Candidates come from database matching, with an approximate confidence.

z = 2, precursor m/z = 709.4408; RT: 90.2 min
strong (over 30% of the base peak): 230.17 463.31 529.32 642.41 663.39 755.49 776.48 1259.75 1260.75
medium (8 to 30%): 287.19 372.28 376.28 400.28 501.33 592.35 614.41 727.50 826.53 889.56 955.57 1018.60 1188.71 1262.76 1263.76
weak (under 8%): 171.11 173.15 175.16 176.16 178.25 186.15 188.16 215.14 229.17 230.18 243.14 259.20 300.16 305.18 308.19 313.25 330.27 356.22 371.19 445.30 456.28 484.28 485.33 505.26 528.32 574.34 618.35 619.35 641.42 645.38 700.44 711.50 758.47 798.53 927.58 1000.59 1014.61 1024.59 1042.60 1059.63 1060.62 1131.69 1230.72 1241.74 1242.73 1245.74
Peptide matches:
1. (+229.16)-GLEIIAESK(+229.16) (confidence 0.99)
PTMs: a TMT 6/10/11-plex tag on the N-terminus and a TMT 6/10/11-plex tag on K9; Chemical formula: C58[13C]8H114N12[15N]2O19; Calculated monoisotopic mass: 1416.8594 Da; Bond coverage: 8 of 8; Protein's organism: Desulfitobacterium hafniense; Measured neutral mass: 1416.867 Da
Assignments:
  529.32 b3
  642.41 b4
  230.17 intact tag
  663.39 y4
  755.49 b5
  463.31 y2
  776.48 y5
  826.53 b6
  955.57 b7
  287.19 b1
  400.28 b2
  501.33 a3
  372.28 a2
  592.35 y3
  889.56 y6
  614.41 a4
  376.28 y1
  1018.60 y7
  727.50 a5
  1042.60 b8
  700.44 precursor-H2O++
  259.20 a1
  1131.69 y8
  927.58 a7
  243.14 LE internal
  574.34 y3-H2O
  1000.59 y7-H2O
  356.22 LEI internal
  798.53 a6
  645.38 y4-H2O
  215.14 LE-CO internal
  1014.61 a8
  758.47 y5-H2O
  1024.59 b8-H2O
  445.30 y2-H2O

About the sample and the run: The sample was prepared from Desulfitobacterium hafniense DCB-2. Recorded for this sample: strain: DCB-2; material: cells; extract: OFF-Gel peptide fraction; fraction: 02. Peptides were produced with trypsin as the protease. Fragment spectra were generated by HCD and measured on Orbitrap Fusion Lumos.